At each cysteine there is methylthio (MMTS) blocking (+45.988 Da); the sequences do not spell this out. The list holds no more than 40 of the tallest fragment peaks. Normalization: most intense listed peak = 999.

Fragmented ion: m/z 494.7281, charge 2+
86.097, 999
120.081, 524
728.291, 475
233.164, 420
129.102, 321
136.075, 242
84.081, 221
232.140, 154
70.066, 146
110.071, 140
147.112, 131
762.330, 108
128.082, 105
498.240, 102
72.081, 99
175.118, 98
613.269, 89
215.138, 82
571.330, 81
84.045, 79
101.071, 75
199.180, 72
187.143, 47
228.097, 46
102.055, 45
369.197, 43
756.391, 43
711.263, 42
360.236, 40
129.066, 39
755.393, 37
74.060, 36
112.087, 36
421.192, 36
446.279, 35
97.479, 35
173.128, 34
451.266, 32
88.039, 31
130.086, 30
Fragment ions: 86.097 (imm. L/I) | 120.081 (imm. F) | 728.291 (y6) | 233.164 (a2) | 232.140 (y2) | 110.071 (imm. H) | 498.240 (y4) | 175.118 (y1) | 613.269 (y5) | 84.045 (imm. E-18) | 102.055 (imm. E) | 369.197 (y3) | 711.263 (y6-17) | 112.087 (imm. R-17) | 421.192 (y7^2+) | 88.039 (imm. D)
Suggested sequence: FIDDEHGR [99%]
Mass error: +0.6 ppm
Matched intensity: 61%
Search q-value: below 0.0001
Precursor neutral mass: 987.442 Da

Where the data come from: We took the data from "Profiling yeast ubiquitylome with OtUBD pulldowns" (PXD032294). Source species: Saccharomyces cerevisiae. Sample conditions: material: whole cell lysate, affinity pulldown eluate; medium: YPD; time: mid-exponential phase. Enzyme: trypsin. Instrument | Q Exactive.